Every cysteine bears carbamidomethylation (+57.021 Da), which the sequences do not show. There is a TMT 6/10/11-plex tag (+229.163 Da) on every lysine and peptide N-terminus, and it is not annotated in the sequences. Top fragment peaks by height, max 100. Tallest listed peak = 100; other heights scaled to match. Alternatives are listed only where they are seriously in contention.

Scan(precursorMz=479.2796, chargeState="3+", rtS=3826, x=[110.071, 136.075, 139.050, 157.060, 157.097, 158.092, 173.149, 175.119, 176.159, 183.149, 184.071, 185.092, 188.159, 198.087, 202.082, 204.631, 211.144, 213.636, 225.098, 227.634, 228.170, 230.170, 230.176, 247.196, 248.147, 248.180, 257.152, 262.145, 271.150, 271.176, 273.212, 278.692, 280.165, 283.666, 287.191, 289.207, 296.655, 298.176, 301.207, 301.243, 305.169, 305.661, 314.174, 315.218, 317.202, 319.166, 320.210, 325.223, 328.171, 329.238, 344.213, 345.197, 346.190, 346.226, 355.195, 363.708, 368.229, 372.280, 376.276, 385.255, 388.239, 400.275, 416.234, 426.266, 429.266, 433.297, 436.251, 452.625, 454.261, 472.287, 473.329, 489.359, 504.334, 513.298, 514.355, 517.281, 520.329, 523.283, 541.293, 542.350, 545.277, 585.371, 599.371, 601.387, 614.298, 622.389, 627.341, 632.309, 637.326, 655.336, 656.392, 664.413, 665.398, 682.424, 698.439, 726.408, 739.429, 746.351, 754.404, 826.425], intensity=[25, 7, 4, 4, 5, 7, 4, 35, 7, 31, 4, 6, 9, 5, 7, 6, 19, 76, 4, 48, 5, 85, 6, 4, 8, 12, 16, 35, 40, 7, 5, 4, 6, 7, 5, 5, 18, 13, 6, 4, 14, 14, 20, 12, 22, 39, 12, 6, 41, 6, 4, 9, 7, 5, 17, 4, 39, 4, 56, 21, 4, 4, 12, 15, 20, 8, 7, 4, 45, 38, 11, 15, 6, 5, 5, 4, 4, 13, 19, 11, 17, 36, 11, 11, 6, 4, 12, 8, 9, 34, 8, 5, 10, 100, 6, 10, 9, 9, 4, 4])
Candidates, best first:
1) SHSNVPLSPLR [99%]
Elemental formula: C60[13C]4H107N18[15N]O18 | Calculated monoisotopic mass: 1434.8146 Da | Mass error: +1.6 ppm | Backbone bonds with an ion: 9 of 10 | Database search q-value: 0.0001 | Order not fixed by the main ion series: P9-L10
Fragment assignments:
- y6, 682.424
- whole tag, 230.170
- b2(2+), 227.634
- b2, 454.261
- b4(2+), 328.171
- b3(2+), 271.150
- b4-18(2+), 319.166
- y3-17, 368.229
- y4, 472.287
- y5, 585.371
- y1, 175.119
- b3-18(2+), 262.145
- b4, 655.336
- internal PL-28, 183.149
- imm(H), 110.071
- b1, 317.202
- y3, 385.255
- internal PL, 211.144
- b3, 541.293
- a2, 426.266
- b3-18, 523.283
- internal PLS, 298.176
- a4, 627.341
- y6-17, 665.398
- a5, 726.408
- b4-18, 637.326
- y1-17, 158.092
- internal SN, 202.082
- b2-18, 436.251
- y2-17, 271.176
- internal PLS-18, 280.165
- internal SP, 185.092
- a3, 513.298
- a1, 289.207
- y6-18, 664.413
- internal SP-28, 157.097
- b8-18(2+), 517.281
- internal SN-18, 184.071
- internal HS, 225.098
- b5, 754.404

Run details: The sample is from Sus scrofa domesticus. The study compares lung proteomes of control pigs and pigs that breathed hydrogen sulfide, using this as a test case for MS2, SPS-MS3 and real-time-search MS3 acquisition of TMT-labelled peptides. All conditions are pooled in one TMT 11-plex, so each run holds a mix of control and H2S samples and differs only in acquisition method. Experimental condition: material: lung tissue; tmt mix: control and hydrogen sulfide inhalation lung samples; fraction: fraction 4. Cleaved with trypsin. Fragmentation: HCD; instrument: Orbitrap Fusion Lumos.